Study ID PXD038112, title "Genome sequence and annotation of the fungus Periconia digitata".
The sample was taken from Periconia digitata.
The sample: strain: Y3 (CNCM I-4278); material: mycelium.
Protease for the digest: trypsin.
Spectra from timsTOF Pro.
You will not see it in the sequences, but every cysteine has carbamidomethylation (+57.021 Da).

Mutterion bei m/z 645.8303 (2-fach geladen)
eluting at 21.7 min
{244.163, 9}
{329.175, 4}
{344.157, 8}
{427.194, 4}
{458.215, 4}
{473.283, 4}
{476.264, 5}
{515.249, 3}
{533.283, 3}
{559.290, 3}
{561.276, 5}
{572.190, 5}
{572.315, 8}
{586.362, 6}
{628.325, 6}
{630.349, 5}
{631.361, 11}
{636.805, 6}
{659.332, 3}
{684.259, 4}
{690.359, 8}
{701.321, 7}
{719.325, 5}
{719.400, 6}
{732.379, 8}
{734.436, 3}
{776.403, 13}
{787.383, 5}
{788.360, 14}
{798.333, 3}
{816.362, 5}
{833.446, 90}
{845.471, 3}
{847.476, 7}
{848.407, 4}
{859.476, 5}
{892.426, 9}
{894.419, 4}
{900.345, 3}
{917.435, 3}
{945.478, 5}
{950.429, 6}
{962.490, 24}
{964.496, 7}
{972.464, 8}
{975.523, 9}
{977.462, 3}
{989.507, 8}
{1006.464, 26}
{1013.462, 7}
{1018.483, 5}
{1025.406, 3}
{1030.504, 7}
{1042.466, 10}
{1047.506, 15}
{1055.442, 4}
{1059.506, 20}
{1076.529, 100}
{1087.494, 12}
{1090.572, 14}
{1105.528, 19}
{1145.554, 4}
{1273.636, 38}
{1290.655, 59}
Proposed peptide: TLNEGGFQSIPK
Conf.: 99%
Lower-ranked matches: none found
PTMs: none; Error: -12.0 ppm; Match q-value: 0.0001; Neutral mass: 1289.646 Da
Peak assignments:
244.163,y(2)
329.175,b(3)
458.215,b(4)
515.249,b(5)
701.321,b(7)-H2O
719.325,b(7)
719.400,y(6)
833.446,y(8)
945.478,y(9)-NH3
962.490,y(9)
1047.506,b(10)
1059.506,y(10)-NH3
1076.529,y(10)
1290.655,precursor